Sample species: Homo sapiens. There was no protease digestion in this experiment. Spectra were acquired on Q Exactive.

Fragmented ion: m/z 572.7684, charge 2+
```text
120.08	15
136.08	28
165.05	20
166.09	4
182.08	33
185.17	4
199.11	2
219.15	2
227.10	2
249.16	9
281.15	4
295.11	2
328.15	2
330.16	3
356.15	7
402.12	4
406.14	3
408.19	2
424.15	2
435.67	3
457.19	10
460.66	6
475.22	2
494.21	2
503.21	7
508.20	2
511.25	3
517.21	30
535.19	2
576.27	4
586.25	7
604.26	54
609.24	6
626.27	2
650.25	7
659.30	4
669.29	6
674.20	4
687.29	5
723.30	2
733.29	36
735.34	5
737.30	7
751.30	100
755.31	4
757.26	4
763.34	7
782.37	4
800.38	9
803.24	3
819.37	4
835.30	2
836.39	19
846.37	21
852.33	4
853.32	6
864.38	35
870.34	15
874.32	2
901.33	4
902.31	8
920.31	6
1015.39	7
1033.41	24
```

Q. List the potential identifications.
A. TPEEFM[Oxidation]LVY (very high, 99%)

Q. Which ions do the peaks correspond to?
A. 120.08 imm. F, 136.08 imm. Y, 182.08 y1, 199.11 b2, 227.10 internal PE, 281.15 y2, 295.11 internal FM[Oxidation], 328.15 b3, 356.15 internal PEE, 406.14 internal EFM[Oxidation]-H2O, 408.19 internal FM[Oxidation]L, 424.15 internal EFM[Oxidation], 457.19 b4, 503.21 internal PEEF, 576.27 a5, 586.25 b5-H2O, 604.26 b5, 650.25 internal PEEFM[Oxidation], 687.29 b6-CH4SO, 723.30 a6, 733.29 b6-H2O, 751.30 b6, 800.38 b7-CH4SO, 836.39 a7, 846.37 b7-H2O, 864.38 b7